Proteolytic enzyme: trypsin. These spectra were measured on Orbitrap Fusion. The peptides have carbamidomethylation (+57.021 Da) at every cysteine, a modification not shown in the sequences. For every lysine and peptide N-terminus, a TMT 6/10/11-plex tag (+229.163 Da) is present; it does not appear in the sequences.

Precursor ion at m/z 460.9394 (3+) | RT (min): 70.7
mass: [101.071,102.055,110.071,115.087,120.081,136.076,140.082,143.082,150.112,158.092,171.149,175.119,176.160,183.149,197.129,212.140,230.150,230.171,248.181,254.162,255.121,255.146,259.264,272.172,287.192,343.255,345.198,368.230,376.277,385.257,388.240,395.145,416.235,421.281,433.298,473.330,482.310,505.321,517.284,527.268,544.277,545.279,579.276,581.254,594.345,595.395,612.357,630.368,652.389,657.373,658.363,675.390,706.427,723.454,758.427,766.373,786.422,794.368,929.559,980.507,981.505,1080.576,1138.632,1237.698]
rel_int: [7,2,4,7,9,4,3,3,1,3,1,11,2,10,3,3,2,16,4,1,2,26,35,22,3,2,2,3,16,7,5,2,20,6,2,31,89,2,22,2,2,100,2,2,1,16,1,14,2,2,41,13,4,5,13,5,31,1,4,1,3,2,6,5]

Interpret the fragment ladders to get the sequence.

Precursor m/z 460.9394 at 3+ works out to 1379.796 Da neutral mass.

y ladder, read from the C-terminal end, beginning with water plus a proton (19.018):
y1 175.119: +156.101 = R
y2 272.172: +97.053 = P
y3 385.257: +113.085 = L/I
y4 482.310: +97.053 = P
y5 595.395: +113.085 = L/I
y6 723.454: +128.059 = Q
From the end of the y ladder to the whole peptide (MH+): 657.35 = a gap, not read here

Start at 1.007 (a proton) and follow the b series from the N-terminus:
b1 287.192: +286.185 = G with the terminal +229.16
b2 416.235: +129.043 = E
b3 545.279: +129.044 = E
b4 658.363: +113.084 = L/I
b5 786.422: +128.059 = Q

The matching sequence is GEELQLPLPR, which has a calculated mass of 1379.798 Da. The ladders do not distinguish L from I.

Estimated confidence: confident
Marked peaks: y1 = 175.119, y2 = 272.172, y3 = 385.257, y4 = 482.310, y5 = 595.395, y6 = 723.454, b1 = 287.192, b2 = 416.235, b3 = 545.279, b4 = 658.363, b5 = 786.422, y1-NH3 = 158.092, y2-H2O = 254.162, y2-NH3 = 255.146, y3-NH3 = 368.230, y6-NH3 = 706.427, b3-H2O = 527.268, a2 = 388.240, a3 = 517.284, a4 = 630.368, a5 = 758.427, internal LPLP = 421.281, imm Q = 101.071, imm E = 102.055, tag ion = 230.171